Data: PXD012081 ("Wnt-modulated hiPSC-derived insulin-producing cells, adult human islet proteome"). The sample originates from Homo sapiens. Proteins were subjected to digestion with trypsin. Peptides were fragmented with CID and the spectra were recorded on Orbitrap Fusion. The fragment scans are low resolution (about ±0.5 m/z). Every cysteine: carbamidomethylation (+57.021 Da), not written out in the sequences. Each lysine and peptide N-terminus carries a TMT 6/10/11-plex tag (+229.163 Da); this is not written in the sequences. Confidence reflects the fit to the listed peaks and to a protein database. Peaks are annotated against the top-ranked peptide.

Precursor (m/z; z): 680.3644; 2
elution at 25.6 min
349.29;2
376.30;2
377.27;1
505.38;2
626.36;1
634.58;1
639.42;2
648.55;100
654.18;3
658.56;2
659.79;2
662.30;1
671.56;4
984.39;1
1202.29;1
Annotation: 671.56 prec-H2O²⁺, 349.29 a_1, 376.30 y_1, 505.38 y_2
Peptide candidates:
1. FM(+15.99)TTEEK: 80%
Neutral mass: 1358.714 Da